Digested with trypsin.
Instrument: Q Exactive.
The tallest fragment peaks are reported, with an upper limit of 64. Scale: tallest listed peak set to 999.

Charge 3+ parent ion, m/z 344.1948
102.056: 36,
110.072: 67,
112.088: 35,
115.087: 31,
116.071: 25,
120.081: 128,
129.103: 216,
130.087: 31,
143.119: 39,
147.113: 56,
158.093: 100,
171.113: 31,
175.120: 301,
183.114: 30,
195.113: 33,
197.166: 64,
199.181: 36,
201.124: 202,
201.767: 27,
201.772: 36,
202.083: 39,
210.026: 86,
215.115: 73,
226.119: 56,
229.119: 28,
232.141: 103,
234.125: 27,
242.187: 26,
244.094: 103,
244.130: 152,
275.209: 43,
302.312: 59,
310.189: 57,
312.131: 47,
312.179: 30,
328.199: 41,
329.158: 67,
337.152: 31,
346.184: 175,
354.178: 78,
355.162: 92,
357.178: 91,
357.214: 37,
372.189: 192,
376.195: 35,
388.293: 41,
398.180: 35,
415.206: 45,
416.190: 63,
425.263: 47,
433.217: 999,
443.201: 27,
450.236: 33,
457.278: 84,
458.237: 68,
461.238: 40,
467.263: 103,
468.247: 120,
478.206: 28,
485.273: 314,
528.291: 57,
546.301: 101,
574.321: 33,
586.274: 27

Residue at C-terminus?
Arginine (R)

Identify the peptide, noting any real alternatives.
{"KDQLLSNGR": 0.99}

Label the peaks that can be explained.
175.120 is y_1, 232.141 is y_2, 346.184 is y_3, 433.217 is y_4, 546.301 is y_5, 244.130 is b_2, 372.189 is b_3, 485.273 is b_4, 158.093 is y_1-NH3, 215.115 is y_2-NH3, 329.158 is y_3-NH3, 415.206 is y_4-H2O, 416.190 is y_4-NH3, 528.291 is y_5-H2O, 226.119 is b_2-H2O, 354.178 is b_3-H2O, 355.162 is b_3-NH3, 467.263 is b_4-H2O, 468.247 is b_4-NH3, 457.278 is a_4, 183.114 is int LS-H2O, 201.124 is int LS, 202.083 is int SN, 244.094 is int DQ, 357.178 is int DQL, 112.088 is imm R-NH3

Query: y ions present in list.
y1, y2, y3, y4 and y5.